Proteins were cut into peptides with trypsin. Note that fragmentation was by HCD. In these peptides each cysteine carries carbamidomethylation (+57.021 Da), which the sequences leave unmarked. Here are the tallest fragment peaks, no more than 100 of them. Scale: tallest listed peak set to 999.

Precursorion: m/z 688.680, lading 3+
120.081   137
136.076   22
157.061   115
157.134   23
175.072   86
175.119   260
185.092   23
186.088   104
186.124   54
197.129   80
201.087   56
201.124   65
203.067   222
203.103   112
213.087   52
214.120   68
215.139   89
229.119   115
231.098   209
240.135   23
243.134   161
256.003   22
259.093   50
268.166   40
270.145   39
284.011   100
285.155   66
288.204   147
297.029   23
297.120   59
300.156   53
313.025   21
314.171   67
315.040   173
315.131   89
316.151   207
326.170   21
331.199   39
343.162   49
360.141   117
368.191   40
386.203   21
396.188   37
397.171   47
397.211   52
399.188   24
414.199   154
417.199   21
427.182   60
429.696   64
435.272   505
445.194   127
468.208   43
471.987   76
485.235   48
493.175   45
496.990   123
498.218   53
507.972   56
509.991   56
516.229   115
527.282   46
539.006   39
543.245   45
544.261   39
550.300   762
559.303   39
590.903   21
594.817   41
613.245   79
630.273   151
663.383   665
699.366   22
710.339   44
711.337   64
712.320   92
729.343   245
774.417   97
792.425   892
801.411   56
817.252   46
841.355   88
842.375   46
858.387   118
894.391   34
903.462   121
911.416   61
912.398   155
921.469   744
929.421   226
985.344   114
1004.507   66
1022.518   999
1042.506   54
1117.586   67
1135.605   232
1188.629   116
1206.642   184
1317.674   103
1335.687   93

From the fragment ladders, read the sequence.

With a charge of 3+, the precursor at m/z 688.680 amounts to 2063.018 Da as a neutral molecule.

For the y series, read from the C-terminus and start from water plus a proton (19.018):
y1 175.119: +156.101 = R
y2 288.204: +113.085 = L/I
y3 435.272: +147.068 = F
y4 550.300: +115.028 = D
y5 663.383: +113.083 = L/I
y6 792.425: +129.042 = E
y7 921.469: +129.044 = maybe E
y8 1022.518: +101.049 = T
y9 1135.605: +113.087 = L/I
y10 1206.642: +71.037 = A
y11 1335.687: +129.045 = E
The gap from the last y ion to the whole peptide (MH+) is 728.34, which corresponds to unidentified residues

b ions, from the N-terminus, starting at a proton (1.007):
b2 203.067: +202.060 = possibly A + M, or D + S
b3 316.151: +113.084 = L/I
b4 445.194: +129.043 = E
b5 516.229: +71.035 = A
b6 630.273: +114.044 = N
b7 729.343: +99.070 = V
b8 858.387: +129.044 = E
b9 929.421: +71.034 = A
b10 1042.506: +113.085 = L/I

That gives [gap 202.060]LEANVEALT[gap 129.044]ELDFLR; these steps do not settle the rest. I and L are not distinguished.

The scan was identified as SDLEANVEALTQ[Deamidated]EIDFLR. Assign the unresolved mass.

202.060 Da is SD, whose residues add up to 202.059.
129.044 Da is Q[Deamidated], whose residues add up to 129.043.
Peptide mass: 2063.006 Da (calculated).

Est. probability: 0.99
Fragment ions:
immonium F	120.08
a2+	175.07
y1+	175.12
int(AN)	186.09
int(NV-CO)	186.12
int(LT-H2O)	197.13
int(EA)	201.09
int(DL-CO)	201.12
b2+	203.07
int(TQ[Deamidated]-CO)	203.10
int(TQ[Deamidated]-H2O)	213.09
int(NV)	214.12
int(LT)	215.14
int(DL)	229.12
int(TQ[Deamidated])	231.10
int(LE)	243.13
int(Q[Deamidated]E)	259.09
int(ANV)	285.16
y2+	288.20
int(EAN-H2O)	297.12
int(VEA)	300.16
int(LEA)	314.17
int(EAN)	315.13
b3+	316.15
int(NVE)	343.16
int(TQ[Deamidated]E)	360.14
int(EANV)	414.20
a4+	417.20
b4-H2O+	427.18
y3+	435.27
b4+	445.19
b5-H2O+	498.22
b5+	516.23
y4+	550.30
y9-H2O++	559.30
y10-H2O++	594.82
b6-NH3+	613.25
b6+	630.27
y5+	663.38
b7-H2O+	711.34
b7-NH3+	712.32
b7+	729.34
y6-H2O+	774.42
y6+	792.43
y14-H2O++	801.41
b8-NH3+	841.36
b8+	858.39
y7-H2O+	903.46
b9-H2O+	911.42
b9-NH3+	912.40
y7+	921.47
b9+	929.42
y8-H2O+	1004.51
y8+	1022.52
b10+	1042.51
y9-H2O+	1117.59
y9+	1135.61
y10-H2O+	1188.63
y10+	1206.64
y11-H2O+	1317.67
y11+	1335.69